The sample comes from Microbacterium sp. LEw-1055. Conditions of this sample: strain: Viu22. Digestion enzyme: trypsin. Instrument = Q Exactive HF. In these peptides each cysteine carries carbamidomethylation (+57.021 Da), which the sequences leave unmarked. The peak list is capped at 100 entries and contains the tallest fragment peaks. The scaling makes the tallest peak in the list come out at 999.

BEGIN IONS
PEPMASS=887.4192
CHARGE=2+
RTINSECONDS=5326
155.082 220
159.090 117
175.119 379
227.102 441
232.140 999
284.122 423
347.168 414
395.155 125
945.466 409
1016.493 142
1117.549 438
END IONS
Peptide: MEGPEITAAEAVLDN[Deamidated]GR (0.90)
Mods: deamidation on N15
Formula: C73H120N20O29S
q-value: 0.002
Neutral mass: 1772.824 Da
Order taken from the database: M1-I6, A9-D14
Assignments: 232.140 [y2], 227.102 [int. PE], 1117.549 [y11], 284.122 [int. EGP], 347.168 [y3], 945.466 [y9], 175.119 [y1], 155.082 [int. GP], 1016.493 [y10]